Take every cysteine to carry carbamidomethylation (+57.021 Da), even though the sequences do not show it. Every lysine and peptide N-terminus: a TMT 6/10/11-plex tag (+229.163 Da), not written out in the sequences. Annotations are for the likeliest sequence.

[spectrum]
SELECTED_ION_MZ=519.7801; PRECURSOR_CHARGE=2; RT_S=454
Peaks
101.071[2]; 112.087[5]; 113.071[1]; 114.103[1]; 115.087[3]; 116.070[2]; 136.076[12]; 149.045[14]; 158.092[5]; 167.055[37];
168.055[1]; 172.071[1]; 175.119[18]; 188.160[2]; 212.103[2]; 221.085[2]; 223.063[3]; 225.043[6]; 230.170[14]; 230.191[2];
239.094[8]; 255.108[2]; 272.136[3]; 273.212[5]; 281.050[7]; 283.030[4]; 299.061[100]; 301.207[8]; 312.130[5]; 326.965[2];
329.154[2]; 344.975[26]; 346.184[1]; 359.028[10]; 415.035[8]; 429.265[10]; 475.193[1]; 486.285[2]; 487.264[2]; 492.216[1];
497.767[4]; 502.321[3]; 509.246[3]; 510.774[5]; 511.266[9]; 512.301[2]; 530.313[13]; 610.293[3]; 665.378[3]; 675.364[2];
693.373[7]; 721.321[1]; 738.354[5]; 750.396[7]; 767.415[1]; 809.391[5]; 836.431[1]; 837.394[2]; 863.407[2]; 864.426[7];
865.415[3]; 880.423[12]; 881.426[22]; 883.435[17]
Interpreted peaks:
y1: 175.119
y3: 346.184
y4: 509.246
y5: 610.293
y6: 738.354
b1: 301.207
b2: 429.265
b3: 530.313
b4: 693.373
b5: 750.396
y1-NH3: 158.092
y2-NH3: 272.136
y3-NH3: 329.154
y4-NH3: 492.216
y6-NH3: 721.321
b3-H2O: 512.301
b4-H2O: 675.364
a1: 273.212
a3: 502.321
a4: 665.378
precursor-H2O^2: 510.774
precursor-NH3^2: 511.266
imm. Q: 101.071
imm. R-NH3: 112.087
imm. Y: 136.076
tag ion: 230.170
Proposed sequence: AQTYGNR
Confidence in the match: high, 99%
Mods: only the fixed ones; Elemental formula: C41[13C]4H72N13[15N]O14; Monoisotopic mass: 1037.5457 Da; Bonds covered: 6 of 6; Protein: X-ray repair cross-complementing protein 5 (XRCC6, O93257); Position in protein: 341-347; Residues whose order the peaks leave open: none

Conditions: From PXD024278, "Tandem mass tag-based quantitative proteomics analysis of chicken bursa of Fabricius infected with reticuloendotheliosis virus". The biological material was derived from Gallus gallus. Recorded for this sample: strain: specific-pathogen-free chicken; material: bursa of Fabricius; fraction: 5. Protein digestion was performed with trypsin. The fragmentation method was HCD, and the measurements were made on Q Exactive Plus.